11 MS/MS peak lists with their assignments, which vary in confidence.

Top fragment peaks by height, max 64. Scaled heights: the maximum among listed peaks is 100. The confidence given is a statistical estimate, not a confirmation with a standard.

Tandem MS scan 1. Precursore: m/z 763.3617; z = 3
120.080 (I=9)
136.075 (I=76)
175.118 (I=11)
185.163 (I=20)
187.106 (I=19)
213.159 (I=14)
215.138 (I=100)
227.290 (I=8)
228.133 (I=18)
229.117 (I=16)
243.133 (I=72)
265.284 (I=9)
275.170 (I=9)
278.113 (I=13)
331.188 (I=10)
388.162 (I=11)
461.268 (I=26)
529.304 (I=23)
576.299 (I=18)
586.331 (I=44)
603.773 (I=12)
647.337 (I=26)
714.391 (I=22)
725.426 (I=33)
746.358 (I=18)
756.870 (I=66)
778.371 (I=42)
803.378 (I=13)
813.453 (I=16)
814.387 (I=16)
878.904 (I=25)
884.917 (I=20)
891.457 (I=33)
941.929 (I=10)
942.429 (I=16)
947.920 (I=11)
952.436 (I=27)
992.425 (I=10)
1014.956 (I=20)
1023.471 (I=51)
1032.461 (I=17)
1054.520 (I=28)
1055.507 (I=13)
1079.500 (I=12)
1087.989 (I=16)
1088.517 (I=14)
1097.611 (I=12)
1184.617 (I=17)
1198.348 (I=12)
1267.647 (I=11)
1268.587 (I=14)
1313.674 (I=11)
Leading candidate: LEYNYNSHNVYIMADK(cm)QK
Chance of being right: 75%
Observed mass: 2287.063 Da
Matched peaks: 275.170 is y2, 461.268 is y3, 576.299 is y4, 647.337 is y5, 778.371 is y6, 891.457 is y7, 1054.520 is y8, 1267.647 is y10, 746.358 is y12^2, 803.378 is y13^2, 884.917 is y14^2, 941.929 is y15^2, 1023.471 is y16^2, 1087.989 is y17^2, 243.133 is b2, 1014.956 is y16-NH3^2, 215.138 is a2, 278.113 is int YN, 136.075 is imm(Y), 942.429 is y15^2 13C

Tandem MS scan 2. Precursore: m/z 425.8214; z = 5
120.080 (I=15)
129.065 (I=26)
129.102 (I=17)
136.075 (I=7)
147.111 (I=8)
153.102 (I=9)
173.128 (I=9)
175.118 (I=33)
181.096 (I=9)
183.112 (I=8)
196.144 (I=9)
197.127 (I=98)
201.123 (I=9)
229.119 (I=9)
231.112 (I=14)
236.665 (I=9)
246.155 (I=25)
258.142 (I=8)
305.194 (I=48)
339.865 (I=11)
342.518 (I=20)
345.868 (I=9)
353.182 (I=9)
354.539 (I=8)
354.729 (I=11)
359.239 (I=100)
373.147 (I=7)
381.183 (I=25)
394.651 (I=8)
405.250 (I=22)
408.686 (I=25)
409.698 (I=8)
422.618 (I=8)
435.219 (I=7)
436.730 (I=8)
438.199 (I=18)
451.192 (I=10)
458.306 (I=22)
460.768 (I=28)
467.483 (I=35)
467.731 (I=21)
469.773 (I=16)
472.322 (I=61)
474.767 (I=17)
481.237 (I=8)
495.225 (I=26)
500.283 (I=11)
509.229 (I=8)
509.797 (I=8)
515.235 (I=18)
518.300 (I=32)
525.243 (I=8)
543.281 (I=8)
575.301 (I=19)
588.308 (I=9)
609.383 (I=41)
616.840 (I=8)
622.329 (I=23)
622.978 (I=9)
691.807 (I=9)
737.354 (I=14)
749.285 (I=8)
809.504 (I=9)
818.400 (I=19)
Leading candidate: QIQEHEQNT(-h2o)PETVHLIAR
Chance of being right: 55%
Alternatives: QIQEHE(-h2o)QNTPETVHLIAR - 15%; QIQE(-h2o)HEQNTPETVHLIAR - 15%
The site of the modification is ambiguous.
Observed mass: 2124.071 Da
Matched peaks, assuming the first: 175.118 is y1, 246.155 is y2, 359.239 is y3, 472.322 is y4, 236.665 is y4^2, 609.383 is y5, 305.194 is y5^2, 354.729 is y6^2, 809.504 is y7, 405.250 is y7^2, 469.773 is y8^2, 518.300 is y9^2, 345.868 is y9^3, 616.840 is y11^2, 460.768 is y8-H2O^2, 353.182 is b3-NH3, 481.237 is b4-H2O, 438.199 is b7-H2O^2, 495.225 is b8-H2O^2, 153.102 is int T(-h2o)P-CO, 173.128 is int TV-CO, 181.096 is int T(-h2o)P, 183.112 is int TV-H2O, 201.123 is int TV

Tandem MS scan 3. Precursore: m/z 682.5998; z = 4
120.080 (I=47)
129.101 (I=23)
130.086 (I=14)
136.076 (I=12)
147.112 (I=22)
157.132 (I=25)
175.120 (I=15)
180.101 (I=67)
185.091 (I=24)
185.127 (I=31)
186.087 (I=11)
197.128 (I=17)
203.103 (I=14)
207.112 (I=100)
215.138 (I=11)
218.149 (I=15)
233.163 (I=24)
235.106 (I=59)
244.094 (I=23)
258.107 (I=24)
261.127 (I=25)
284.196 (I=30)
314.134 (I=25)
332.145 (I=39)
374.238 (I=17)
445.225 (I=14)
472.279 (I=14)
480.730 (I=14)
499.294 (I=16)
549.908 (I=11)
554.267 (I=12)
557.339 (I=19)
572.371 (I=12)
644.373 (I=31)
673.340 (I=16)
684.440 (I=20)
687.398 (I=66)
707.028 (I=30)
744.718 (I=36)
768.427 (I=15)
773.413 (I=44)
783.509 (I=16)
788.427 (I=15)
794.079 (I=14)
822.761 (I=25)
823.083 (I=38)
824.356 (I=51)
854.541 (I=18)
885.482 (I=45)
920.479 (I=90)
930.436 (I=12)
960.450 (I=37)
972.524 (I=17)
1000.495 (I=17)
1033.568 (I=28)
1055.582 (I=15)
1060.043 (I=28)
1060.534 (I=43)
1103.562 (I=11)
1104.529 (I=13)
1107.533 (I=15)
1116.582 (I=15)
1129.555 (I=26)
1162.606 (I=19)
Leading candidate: IM(ox)SFIGGAC(cam)THGPGAVVGEELKNPIR with an M+1 precursor
Chance of being right: 65%
Observed mass: 2726.370 Da (M+1 peak)
Matched peaks: 175.120 is y1, 499.294 is y4, 1055.582 is y9, 768.427 is y15^2, 1060.043 is y21^2, 707.028 is y21^3, 1116.582 is y22^2, 744.718 is y22^3, 822.761 is y24^3, 261.127 is b2, 197.128 is b2-CH4SO, 120.080 is imm(F)

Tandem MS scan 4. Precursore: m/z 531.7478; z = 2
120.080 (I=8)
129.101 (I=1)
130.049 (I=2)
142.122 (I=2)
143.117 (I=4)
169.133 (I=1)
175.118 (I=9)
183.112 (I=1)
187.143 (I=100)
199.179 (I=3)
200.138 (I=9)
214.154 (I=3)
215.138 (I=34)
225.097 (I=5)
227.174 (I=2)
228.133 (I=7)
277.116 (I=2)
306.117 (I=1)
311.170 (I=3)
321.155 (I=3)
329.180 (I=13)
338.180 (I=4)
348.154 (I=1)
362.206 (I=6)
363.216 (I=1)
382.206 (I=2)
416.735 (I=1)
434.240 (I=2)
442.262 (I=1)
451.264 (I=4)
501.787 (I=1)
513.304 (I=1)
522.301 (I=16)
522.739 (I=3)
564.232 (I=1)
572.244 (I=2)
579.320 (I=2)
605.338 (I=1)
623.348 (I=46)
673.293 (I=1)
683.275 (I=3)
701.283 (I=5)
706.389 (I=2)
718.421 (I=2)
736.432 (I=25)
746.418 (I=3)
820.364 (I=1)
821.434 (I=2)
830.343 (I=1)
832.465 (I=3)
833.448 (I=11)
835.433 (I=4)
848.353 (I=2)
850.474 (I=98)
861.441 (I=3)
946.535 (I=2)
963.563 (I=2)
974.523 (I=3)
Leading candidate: HSEFAEFLT(-h2o)
Chance of being right: 40%
Observed mass: 1061.481 Da
Matched peaks: 215.138 is y2, 362.206 is y3, 225.097 is b2, 572.244 is b5, 701.283 is b6, 848.353 is b7, 683.275 is b6-H2O, 830.343 is b7-H2O, 673.293 is a6, 820.364 is a7, 522.739 is precursor-H2O^2, 120.080 is imm(F)

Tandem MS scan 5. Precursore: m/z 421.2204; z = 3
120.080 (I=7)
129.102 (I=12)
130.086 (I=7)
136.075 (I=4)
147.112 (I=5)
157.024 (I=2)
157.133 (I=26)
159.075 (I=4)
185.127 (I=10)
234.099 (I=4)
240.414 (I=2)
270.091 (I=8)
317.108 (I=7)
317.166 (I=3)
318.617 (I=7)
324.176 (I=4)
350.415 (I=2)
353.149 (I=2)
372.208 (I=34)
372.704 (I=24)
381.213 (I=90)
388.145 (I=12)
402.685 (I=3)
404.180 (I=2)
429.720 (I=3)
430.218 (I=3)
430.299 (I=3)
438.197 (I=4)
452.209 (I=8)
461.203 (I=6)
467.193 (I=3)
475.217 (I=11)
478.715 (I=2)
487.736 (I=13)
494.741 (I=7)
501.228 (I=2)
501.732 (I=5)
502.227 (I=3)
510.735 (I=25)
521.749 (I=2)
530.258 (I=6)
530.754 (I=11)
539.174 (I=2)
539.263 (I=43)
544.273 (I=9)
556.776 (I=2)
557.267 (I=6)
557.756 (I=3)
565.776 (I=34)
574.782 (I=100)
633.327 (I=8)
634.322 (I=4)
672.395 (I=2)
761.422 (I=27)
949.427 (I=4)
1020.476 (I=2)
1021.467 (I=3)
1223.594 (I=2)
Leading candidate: unknown
Observed mass: 1260.639 Da

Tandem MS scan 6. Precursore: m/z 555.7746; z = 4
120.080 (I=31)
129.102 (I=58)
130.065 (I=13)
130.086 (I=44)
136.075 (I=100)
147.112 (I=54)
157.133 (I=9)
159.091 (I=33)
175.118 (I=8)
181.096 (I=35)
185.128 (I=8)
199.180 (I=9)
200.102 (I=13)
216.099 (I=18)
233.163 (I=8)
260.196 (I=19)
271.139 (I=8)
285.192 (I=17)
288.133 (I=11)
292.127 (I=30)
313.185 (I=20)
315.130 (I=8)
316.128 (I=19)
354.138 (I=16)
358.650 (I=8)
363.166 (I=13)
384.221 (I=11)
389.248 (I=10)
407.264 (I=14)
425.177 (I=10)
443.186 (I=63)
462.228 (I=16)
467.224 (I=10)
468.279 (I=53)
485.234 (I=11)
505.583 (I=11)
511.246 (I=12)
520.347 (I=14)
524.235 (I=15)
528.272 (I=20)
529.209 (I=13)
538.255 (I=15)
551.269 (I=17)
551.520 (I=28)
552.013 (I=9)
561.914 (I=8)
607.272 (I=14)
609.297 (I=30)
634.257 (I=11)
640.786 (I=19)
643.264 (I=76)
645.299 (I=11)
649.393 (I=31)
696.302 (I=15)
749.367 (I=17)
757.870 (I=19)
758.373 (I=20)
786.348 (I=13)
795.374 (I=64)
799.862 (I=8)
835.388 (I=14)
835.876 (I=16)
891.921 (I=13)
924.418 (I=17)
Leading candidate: YQALTEPSELDTGKELFIK, carrying a calcium ion in place of two protons (+37.947 Da) at an undetermined site
Chance of being right: 90%
Observed mass: 2219.069 Da
Matched peaks: 147.112 is y1, 260.196 is y2, 407.264 is y3, 520.347 is y4, 649.393 is y5, 389.248 is y6^2, 468.279 is y8^2, 757.870 is y13^2, 505.583 is y13^3, 292.127 is b2, 363.166 is b3, 786.348 is b14^2, 129.102 is y1-H2O, 130.086 is y1-NH3, 551.269 is precursor-H2O^4, 551.520 is precursor-NH3^4, 313.185 is int QAL, 120.080 is imm(F), 136.075 is imm(Y), 758.373 is y13^2 13C

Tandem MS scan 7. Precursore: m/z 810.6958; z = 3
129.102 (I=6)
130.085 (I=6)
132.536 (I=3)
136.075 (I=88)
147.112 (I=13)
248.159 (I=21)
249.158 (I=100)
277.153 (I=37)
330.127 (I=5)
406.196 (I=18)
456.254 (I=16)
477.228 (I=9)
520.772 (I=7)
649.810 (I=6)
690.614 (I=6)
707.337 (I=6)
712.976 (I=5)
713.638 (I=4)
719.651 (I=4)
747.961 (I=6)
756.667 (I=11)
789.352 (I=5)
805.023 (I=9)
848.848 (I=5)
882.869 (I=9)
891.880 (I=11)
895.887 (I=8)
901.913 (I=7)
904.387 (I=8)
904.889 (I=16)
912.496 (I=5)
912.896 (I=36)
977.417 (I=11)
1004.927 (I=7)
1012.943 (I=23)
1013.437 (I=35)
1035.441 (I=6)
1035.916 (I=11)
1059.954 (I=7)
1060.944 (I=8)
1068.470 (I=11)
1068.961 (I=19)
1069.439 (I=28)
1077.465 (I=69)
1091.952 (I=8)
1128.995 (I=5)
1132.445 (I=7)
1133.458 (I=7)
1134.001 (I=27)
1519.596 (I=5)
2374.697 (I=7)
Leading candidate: YLEAEPEYDEEEHREQITK and a sodium ion in place of a proton (+21.982 Da), position not fixed by the fragments
Chance of being right: 90%
Observed mass: 2429.066 Da
Matched peaks: 147.112 is y1, 248.159 is y2, 456.254 is y7^2, 520.772 is y8^2, 649.810 is y10^2, 707.337 is y11^2, 912.896 is y14^2, 977.417 is y15^2, 1012.943 is y16^2, 1077.465 is y17^2, 1134.001 is y18^2, 277.153 is b2, 406.196 is b3, 477.228 is b4, 1132.445 is b9, 1519.596 is b12, 1035.441 is b16^2, 1091.952 is b17^2, 129.102 is y1-H2O, 130.085 is y1-NH3, 904.387 is y14-NH3^2, 1068.470 is y17-H2O^2, 1068.961 is y17-NH3^2, 1133.458 is b18-H2O^2, 249.158 is a2, 805.023 is precursor-NH3^3, 330.127 is int EAE, 136.075 is imm(Y), 904.889 is y14-NH3^2 13C, 1013.437 is y16^2 13C

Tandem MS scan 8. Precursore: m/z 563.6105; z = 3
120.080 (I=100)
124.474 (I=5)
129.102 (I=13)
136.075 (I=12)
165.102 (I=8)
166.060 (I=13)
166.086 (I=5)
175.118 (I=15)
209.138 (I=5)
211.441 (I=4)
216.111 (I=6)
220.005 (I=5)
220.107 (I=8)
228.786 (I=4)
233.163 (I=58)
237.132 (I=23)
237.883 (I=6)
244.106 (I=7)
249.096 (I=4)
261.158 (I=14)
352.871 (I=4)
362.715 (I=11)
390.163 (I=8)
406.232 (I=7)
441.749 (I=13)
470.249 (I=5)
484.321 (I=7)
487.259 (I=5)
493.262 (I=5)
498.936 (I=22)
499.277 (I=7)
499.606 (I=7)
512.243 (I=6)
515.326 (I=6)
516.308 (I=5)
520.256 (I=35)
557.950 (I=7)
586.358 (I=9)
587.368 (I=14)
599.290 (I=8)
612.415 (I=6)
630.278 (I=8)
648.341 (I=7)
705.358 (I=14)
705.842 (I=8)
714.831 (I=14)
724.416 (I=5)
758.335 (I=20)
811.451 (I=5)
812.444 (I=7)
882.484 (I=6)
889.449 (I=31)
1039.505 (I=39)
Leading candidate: FLGSSGTPAIQC(cam)TH(cam)R
Chance of being right: 75%
Observed mass: 1687.810 Da
Matched peaks: 175.118 is y1, 470.249 is y3, 630.278 is y4, 758.335 is y5, 1039.505 is y8, 520.256 is y8^2, 599.290 is y10^2, 714.831 is y13^2, 261.158 is b2, 233.163 is a2, 120.080 is imm(F)

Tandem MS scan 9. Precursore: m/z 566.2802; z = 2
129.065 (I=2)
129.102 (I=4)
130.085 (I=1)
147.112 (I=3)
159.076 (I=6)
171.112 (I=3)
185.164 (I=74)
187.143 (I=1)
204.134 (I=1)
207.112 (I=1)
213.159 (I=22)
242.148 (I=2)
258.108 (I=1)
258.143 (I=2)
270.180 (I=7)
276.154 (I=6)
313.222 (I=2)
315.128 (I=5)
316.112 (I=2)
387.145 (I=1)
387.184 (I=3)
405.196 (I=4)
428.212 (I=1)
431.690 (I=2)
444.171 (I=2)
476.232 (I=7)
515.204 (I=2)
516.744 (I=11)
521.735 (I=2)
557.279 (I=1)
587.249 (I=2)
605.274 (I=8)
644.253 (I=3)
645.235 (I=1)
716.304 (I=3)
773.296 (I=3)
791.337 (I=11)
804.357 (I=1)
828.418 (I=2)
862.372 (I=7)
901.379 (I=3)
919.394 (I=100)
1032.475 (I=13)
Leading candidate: VLGAE(cam)EAEEK
Chance of being right: 75%
Observed mass: 1130.546 Da
Matched peaks: 147.112 is y1, 276.154 is y2, 405.196 is y3, 476.232 is y4, 605.274 is y5, 791.337 is y6, 862.372 is y7, 431.690 is y7^2, 919.394 is y8, 1032.475 is y9, 516.744 is y9^2, 213.159 is b2, 270.180 is b3, 129.102 is y1-H2O, 130.085 is y1-NH3, 258.143 is y2-H2O, 387.184 is y3-H2O, 901.379 is y8-H2O, 185.164 is a2, 129.065 is int GA, 171.112 is int LG, 242.148 is int LGA, 258.108 is int AE(cam), 315.128 is int GAE(cam), 316.112 is int E(cam)E, 428.212 is int LGAE(cam), 444.171 is int GAE(cam)E

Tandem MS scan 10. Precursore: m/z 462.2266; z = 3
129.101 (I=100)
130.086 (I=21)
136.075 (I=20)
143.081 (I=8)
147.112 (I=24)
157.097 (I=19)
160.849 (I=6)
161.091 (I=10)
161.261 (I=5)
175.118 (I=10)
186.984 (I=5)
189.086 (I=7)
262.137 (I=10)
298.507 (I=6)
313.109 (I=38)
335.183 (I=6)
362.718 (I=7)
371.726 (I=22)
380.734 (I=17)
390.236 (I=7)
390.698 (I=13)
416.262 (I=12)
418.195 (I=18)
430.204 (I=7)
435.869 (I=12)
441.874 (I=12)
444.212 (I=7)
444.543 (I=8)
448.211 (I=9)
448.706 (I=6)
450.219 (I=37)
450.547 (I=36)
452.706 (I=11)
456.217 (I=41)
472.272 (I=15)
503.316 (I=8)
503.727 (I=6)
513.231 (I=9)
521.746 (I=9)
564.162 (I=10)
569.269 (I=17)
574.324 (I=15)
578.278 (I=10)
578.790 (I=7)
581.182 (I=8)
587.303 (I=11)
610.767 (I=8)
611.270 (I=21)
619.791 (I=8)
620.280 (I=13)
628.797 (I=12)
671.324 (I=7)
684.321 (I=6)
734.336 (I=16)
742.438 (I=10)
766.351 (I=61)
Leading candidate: QTIEDEKLKDK plus a calcium ion in place of two protons (+37.947 Da), site not determined
Chance of being right: 90%
Observed mass: 1383.658 Da
Matched peaks: 147.112 is y1, 262.137 is y2, 390.236 is y3, 503.316 is y4, 380.734 is y6^2, 521.746 is y8^2, 578.278 is y9^2, 628.797 is y10^2, 619.791 is b10^2, 129.101 is y1-H2O, 130.086 is y1-NH3, 742.438 is y6-H2O, 371.726 is y6-H2O^2, 513.231 is y8-NH3^2, 569.269 is y9-H2O^2, 620.280 is y10-NH3^2, 610.767 is b10-H2O^2, 611.270 is b10-NH3^2, 456.217 is precursor-H2O^3

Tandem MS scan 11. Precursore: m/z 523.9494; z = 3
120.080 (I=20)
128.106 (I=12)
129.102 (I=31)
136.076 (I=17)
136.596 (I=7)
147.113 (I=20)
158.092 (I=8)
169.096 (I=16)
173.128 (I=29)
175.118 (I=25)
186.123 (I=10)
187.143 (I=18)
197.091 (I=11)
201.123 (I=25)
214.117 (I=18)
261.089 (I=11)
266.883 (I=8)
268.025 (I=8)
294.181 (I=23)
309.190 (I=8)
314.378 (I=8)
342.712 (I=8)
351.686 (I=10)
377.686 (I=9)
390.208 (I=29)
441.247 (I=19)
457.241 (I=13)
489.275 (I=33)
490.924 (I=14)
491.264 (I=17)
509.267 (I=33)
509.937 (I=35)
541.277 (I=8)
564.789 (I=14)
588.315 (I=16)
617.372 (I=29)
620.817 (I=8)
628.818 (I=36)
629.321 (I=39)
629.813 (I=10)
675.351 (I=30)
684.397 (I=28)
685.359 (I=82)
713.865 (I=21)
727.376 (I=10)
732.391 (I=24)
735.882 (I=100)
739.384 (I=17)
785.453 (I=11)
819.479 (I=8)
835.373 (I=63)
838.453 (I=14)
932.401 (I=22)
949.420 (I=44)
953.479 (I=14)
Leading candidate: no peptide assigned
Observed mass: 1568.826 Da

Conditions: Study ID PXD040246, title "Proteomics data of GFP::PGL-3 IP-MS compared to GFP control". Sample source (organism): Caenorhabditis elegans. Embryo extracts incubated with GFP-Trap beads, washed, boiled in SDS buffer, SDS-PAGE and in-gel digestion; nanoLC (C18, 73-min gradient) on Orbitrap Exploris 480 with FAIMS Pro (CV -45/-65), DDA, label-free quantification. Digestion of the proteins employed trypsin. Fragmentation by HCD; spectra measured on Orbitrap Exploris 480.